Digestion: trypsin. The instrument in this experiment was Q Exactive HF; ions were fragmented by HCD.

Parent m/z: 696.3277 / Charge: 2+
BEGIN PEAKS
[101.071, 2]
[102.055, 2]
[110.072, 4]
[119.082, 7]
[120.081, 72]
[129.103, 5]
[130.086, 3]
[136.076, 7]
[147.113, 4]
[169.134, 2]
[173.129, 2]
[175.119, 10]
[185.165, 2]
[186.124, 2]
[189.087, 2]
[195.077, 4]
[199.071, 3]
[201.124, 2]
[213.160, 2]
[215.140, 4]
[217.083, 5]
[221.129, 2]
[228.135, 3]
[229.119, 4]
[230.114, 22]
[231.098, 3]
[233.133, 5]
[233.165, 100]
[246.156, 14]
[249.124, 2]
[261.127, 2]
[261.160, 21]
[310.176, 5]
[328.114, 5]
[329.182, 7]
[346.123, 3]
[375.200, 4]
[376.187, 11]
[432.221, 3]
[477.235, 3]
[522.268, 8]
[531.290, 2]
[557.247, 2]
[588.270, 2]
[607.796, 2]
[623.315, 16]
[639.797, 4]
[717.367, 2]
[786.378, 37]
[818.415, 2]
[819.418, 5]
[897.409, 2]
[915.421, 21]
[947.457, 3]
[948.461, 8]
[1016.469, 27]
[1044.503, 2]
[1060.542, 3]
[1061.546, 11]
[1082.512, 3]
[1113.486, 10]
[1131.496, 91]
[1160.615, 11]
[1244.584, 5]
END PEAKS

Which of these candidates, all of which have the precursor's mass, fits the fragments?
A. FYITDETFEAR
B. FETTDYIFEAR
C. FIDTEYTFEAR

Option C: FIDTEYTFEAR.

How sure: 99%
Peak identities: imm. E = 102.06; imm. F = 120.08; imm. Y = 136.08; y1 = 175.12; internal-DT-CO = 189.09; internal-DT-H2O = 199.07; internal-ID-CO = 201.12; internal-DT = 217.08; internal-TF-CO = 221.13; internal-ID = 229.12; internal-TE = 231.10; a2 = 233.17; y2 = 246.16; internal-TF = 249.12; b2 = 261.16; internal-DTE-H2O = 328.11; internal-DTE = 346.12; y3 = 375.20; b3 = 376.19; b4 = 477.24; y4 = 522.27; y9-H2O++ = 557.25; b5-H2O = 588.27; y5 = 623.32; y6 = 786.38; y7-H2O = 897.41; y7 = 915.42; y8 = 1016.47; y9-H2O = 1113.49; y9 = 1131.50; y10 = 1244.58